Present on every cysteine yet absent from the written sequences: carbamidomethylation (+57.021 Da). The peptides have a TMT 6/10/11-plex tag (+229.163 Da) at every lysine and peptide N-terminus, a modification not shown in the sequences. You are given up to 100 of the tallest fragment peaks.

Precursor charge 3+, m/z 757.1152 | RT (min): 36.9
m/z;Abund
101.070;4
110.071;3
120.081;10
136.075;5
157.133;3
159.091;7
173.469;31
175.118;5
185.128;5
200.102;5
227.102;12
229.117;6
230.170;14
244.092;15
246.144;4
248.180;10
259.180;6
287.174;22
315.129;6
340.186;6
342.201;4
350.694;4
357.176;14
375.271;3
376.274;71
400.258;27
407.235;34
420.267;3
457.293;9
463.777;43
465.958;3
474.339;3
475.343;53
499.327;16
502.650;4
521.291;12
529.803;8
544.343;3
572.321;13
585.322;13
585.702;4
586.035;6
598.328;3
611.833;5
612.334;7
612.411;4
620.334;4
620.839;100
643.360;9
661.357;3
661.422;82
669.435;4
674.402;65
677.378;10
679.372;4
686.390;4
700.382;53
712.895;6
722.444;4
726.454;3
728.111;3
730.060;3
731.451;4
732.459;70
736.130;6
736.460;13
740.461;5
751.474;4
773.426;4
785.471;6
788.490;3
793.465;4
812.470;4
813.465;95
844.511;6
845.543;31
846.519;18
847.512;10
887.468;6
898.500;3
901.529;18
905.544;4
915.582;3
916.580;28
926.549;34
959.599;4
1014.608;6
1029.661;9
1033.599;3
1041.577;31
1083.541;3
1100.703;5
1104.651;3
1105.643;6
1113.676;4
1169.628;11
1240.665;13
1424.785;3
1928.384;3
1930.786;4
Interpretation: GAVN[+0.9840]AGLLDQALALAWVK, confident
Chemical formula: C99[13C]8H175N23[15N]2O28 | Calculated monoisotopic mass: 2268.3247 Da | Mass error: -0.4 ppm | Matched intensity: 51% | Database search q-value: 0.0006 | Protein match: Carboxylic ester hydrolase (CTHT_0031800, G0S4V4) | Protein positions: 218-235 | Protein's organism: Chaetomium thermophilum | Measured neutral mass: 2268.324 Da | Order taken from the database: G1-V3
Labelled peaks: b7 = 813.465 | y3 = 661.422 | y1 = 376.274 | y4 = 732.459 | y2 = 475.343 | b6 = 700.382 | b8 = 926.549 | b9 = 1041.577 | y5 = 845.543 | y6 = 916.580 | int DQ = 244.092 | tag ion = 230.170 | int LDQ = 357.176 | b4 = 572.321 | b11 = 1240.665 | b10 = 1169.628 | y7 = 1029.661 | b5 = 643.360 | b3 = 457.293 | immonium W = 159.091 | int DQA = 315.129 | int LD = 229.117 | y12(2+) = 785.471 | int AL = 185.128 | y8 = 1100.703 | int QA = 200.102 | immonium Q = 101.070 | int LLD = 342.201 | b13 = 1424.785 | int AL-CO = 157.133 | y15-NH3(2+) = 898.500

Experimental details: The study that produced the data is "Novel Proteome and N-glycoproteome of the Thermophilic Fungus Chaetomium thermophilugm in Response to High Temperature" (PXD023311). The sample was taken from Thermochaetoides thermophila. Sample conditions: strain: CGMCC 3.17990; material: mycelium; medium: CCM medium; time: 3 days growth; temperature: 30, 50 and 55 °C mixed in one TMT set; fraction: 18. The proteins had been digested by trypsin. MS2 spectra: HCD, acquired on Q Exactive Plus.